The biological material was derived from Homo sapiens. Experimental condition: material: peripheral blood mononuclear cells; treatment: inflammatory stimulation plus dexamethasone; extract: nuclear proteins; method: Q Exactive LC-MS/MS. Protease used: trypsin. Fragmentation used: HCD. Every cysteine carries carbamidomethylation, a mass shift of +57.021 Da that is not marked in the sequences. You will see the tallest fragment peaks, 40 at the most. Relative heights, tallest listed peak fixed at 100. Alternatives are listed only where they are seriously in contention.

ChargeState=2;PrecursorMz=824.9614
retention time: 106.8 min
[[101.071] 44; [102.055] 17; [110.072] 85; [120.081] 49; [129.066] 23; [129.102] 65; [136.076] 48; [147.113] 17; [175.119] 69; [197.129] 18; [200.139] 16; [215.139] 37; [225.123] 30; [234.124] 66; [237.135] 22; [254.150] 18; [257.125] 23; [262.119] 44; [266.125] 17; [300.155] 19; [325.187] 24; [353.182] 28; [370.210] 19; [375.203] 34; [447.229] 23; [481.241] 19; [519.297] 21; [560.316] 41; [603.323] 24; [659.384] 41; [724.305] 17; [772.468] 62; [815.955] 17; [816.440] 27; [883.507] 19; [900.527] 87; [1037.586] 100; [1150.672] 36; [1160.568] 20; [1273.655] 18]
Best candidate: ELGAQLHQLVLNSAR
Probability correct: 0.99
Close rivals: -
Modified residues: none
Calculated monoisotopic mass: 1647.9057 Da
Matched intensity: 67%
Cleavages seen: 9 of 14
Organism: Homo sapiens
Measured neutral mass: 1647.908 Da
Residues whose order the peaks leave open: E1-G3, A4-Q5, N12-A14
Peak labels:
101.071	imm Q
102.055	a1+
110.072	imm H
129.066	internal-GA
175.119	y1+
215.139	a2+
225.123	b2-H2O+
257.125	internal-GAQ
266.125	internal-HQ
300.155	b3+
353.182	b4-H2O+
370.210	internal-LGAQ
375.203	b7++
447.229	y4+
481.241	b5-H2O+
519.297	y9++
560.316	y5+
659.384	y6+
772.468	y7+
815.955	precursor-H2O++
816.440	precursor-NH3++
883.507	y8-NH3+
900.527	y8+
1037.586	y9+
1150.672	y10+